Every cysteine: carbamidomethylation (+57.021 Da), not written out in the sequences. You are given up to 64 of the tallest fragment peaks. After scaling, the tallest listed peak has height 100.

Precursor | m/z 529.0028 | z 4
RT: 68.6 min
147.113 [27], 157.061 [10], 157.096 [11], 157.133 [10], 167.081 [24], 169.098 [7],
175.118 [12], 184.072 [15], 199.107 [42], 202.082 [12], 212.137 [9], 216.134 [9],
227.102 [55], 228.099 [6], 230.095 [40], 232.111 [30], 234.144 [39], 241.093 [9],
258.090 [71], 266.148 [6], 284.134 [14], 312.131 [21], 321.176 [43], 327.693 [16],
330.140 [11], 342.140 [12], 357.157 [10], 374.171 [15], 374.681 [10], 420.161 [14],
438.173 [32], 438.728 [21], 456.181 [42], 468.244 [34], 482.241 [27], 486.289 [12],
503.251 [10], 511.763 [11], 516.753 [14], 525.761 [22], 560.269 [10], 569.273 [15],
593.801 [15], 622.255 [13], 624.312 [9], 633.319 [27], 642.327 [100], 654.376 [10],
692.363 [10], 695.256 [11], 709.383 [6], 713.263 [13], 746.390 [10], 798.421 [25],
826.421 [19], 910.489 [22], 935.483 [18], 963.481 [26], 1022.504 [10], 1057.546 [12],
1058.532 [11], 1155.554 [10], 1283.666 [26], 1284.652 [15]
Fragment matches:
147.113  y1
184.072  b3-H2O
202.082  b3
216.134  y2-H2O
234.144  y2
241.093  b4-H2O
312.131  b5-H2O
321.176  y3
330.140  b5
357.157  int PCV
374.171  int PEF
456.181  b7-H2O
593.801  y11²⁺
633.319  y12-H2O²⁺
642.327  y12²⁺
713.263  b9-H2O
910.489  y9
1057.546  y10
Best match: GGSGAGSPCVPEFPR[+14.0157]GGAHSSK
Probability correct: 35%
Could also be: n/a
Measured neutral mass: 2111.982 Da

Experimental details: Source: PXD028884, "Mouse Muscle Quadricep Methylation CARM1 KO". Origin (species): Mus musculus. Conditions of this sample: material: quadriceps muscle; genotype: CARM1 muscle knockout; extract: monomethyl arginine immunoaffinity enrichment. Protease: trypsin. Fragment spectra were generated by HCD and measured on Q Exactive HF.